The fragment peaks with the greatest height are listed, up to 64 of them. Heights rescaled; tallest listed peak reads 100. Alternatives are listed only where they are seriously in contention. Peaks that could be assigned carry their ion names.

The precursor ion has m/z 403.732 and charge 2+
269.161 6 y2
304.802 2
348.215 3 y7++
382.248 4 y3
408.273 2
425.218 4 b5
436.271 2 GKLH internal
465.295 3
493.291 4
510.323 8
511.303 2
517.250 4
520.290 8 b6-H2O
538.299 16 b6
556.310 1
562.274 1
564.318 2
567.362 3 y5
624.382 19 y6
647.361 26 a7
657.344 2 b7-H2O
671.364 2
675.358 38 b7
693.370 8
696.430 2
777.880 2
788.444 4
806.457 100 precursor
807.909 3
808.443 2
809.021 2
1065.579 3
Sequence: [-17.0265]-QAGGKLHI
Confidence in the match: 99%
Mods: cyclisation to pyroglutamate on the N-terminus
Monoisotopic mass: 805.4446 Da
Intensity explained: 80%
From protein: Clathrin heavy chain 1 (CLTC, Q00610)
Protein's organism: Homo sapiens
Precursor neutral mass: 805.449 Da

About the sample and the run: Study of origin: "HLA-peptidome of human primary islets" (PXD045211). The origin of the sample is Homo sapiens. Prep note: protease digestion skipped. The data come from timsTOF SCP.